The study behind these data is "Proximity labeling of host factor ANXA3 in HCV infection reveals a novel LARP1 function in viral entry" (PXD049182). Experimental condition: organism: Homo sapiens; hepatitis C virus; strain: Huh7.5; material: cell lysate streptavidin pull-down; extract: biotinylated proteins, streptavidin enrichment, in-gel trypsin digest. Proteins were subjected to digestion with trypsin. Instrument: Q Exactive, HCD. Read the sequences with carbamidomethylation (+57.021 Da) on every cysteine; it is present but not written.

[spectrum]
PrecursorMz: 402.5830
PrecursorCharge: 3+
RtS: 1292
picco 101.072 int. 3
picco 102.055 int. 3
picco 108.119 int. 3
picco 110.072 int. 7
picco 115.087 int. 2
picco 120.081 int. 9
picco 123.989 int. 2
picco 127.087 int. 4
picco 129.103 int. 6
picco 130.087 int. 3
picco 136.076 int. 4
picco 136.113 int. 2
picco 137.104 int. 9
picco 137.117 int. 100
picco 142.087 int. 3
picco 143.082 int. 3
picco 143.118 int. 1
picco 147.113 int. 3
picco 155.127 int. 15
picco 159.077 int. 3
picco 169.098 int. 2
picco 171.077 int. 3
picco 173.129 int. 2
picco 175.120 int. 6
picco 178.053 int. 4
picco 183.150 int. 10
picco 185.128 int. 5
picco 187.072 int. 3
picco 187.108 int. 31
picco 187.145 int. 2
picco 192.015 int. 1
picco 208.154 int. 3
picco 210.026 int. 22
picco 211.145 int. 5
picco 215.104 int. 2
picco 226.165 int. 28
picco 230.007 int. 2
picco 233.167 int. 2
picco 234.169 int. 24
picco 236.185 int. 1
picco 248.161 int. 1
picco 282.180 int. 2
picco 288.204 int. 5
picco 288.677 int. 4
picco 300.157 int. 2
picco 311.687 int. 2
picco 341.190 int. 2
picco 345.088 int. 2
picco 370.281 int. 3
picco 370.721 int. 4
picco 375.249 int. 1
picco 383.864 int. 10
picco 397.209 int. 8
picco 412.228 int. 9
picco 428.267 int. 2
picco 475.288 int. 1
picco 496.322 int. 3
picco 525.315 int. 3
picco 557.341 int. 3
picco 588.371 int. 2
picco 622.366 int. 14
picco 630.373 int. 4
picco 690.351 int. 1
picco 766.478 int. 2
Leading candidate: DVK[Label:13C(6)15N(2)]PK[Label:13C(6)15N(2)]PIADAK[Label:13C(6)15N(2)] (confidence 99%)
Chemical formula: C35[13C]18H92N8[15N]6O16
Share of listed intensity explained: 54%
Cleavages seen: 8 of 10
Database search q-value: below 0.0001
Neutral mass: 1204.727 Da
Stretches of unproven order: D1-V2, P4-K5
Fragment matches:
| m/z | ion |
|---|---|
| 137.117 | y_1-H2O |
| 155.127 | y_1 |
| 187.108 | a_2 |
| 208.154 | y_2-H2O |
| 215.104 | b_2 |
| 226.165 | y_2 |
| 282.180 | PIA internal |
| 300.157 | IAD internal |
| 311.687 | y_6^2+ |
| 341.190 | y_3 |
| 370.281 | K[Label:13C(6)15N(2)]PK[Label:13C(6)15N(2)] internal |
| 397.209 | PIAD internal |
| 412.228 | y_4 |
| 428.267 | y_8^2+ |
| 496.322 | y_9^2+ |
| 525.315 | y_5 |
| 622.366 | y_6 |
| 630.373 | PK[Label:13C(6)15N(2)]PIAD internal |